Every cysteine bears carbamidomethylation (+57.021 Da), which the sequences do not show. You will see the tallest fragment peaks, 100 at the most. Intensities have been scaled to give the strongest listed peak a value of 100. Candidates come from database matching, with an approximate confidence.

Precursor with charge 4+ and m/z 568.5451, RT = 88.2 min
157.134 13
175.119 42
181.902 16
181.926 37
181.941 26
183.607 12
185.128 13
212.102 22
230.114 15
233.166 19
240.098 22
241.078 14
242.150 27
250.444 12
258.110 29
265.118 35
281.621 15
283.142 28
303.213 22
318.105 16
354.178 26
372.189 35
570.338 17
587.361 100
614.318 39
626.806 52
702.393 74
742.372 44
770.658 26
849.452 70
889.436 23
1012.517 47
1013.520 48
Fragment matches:
175.119  y1+
303.213  y2+
587.361  y5+
702.393  y6+
849.452  y7+
1012.517  y8+
372.189  b4+
614.318  b6+
742.372  b7+
889.436  b8+
570.338  y5-NH3+
626.806  y10-NH3++
283.142  b3-H2O+
354.178  b4-H2O+
157.134  internal-AL-CO
185.128  internal-AL
230.114  internal-EQ-CO
240.098  internal-EQ-H2O
242.150  internal-LQ
258.110  internal-EQ
1013.520  y8+ isotope
Ranking:
1. DGKALEQFLQEYFDGNLKR 0.90
Mods: none
Calculated monoisotopic mass: 2270.1331 Da
Precursor mass error: +8.0 ppm
Explained intensity: 76%
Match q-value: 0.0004
Source protein: Protein disulfide-isomerase A3 (Pdia3, P27773)
Location: 345-363
Organism: Mus musculus
Neutral mass: 2270.151 Da
Order not shown by the fragments: D1-A4, L5-E6, L9-E11, G15-L17

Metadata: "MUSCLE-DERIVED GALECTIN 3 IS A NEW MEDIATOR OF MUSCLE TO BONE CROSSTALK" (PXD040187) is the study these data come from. The sample originates from Mus musculus. The study asks whether galectin-3 released by differentiating or mechanically strained muscle cells acts as a myokine that impairs osteoblast differentiation. Proteomics covered secretomes of differentiating C2C12 myoblasts and lysates of MC-3T3 osteoblast progenitors differentiated for 0 or 3 days with or without recombinant galectin-3. Cell proteins acetone-precipitated, dissolved in urea, trypsin-digested, reduced with DTT, alkylated with IAA, C18 cleanup; C18 Hypersil Gold 90 min gradient; Q Exactive DDA top7, CID with ion-trap fragment spectra; spectral counting. Protein cleavage by trypsin. For these measurements the instrument was Q Exactive.